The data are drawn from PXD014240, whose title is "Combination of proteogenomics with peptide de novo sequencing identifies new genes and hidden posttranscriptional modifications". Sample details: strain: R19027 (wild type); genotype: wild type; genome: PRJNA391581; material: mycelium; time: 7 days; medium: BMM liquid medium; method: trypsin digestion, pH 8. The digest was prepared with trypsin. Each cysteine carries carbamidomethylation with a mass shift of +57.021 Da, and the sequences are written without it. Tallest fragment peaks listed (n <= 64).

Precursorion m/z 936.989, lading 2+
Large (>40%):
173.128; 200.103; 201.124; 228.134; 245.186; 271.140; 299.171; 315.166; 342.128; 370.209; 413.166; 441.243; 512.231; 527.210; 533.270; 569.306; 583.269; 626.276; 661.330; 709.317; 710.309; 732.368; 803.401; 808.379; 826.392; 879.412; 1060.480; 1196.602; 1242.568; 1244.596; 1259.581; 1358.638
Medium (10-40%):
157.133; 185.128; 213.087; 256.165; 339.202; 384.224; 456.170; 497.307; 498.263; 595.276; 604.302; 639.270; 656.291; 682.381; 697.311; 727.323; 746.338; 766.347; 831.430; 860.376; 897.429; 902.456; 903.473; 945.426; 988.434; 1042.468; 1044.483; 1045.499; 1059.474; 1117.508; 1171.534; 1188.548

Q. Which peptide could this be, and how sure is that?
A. SINPDEAVAYGAAVQAAIL
How sure: 99%
Alternatives: none

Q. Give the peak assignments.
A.
  245.186 y2
  201.124 b2
  315.166 b3
  656.291 b6
  727.323 b7
  826.392 b8
  897.429 b9
  1060.480 b10
  1117.508 b11
  1188.548 b12
  1259.581 b13
  1358.638 b14
  639.270 b6-NH3
  709.317 b7-H2O
  710.309 b7-NH3
  808.379 b8-H2O
  879.412 b9-H2O
  1042.468 b10-H2O
  1171.534 b12-NH3
  1242.568 b13-NH3
  173.128 a2
  200.103 int GAA
  256.165 int AAI
  271.140 int QAA
  299.171 int AVQ
  342.128 int PDE
  370.209 int AAVQ
  384.224 int QAAI
  413.166 int PDEA
  456.170 int NPDE
  512.231 int PDEAV
  583.269 int PDEAVA

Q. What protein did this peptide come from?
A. Heat shock protein 70 (SMACR_08900, A0A8S8ZGZ7), residues 360 to 378.

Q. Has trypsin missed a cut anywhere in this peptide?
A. No missed sites.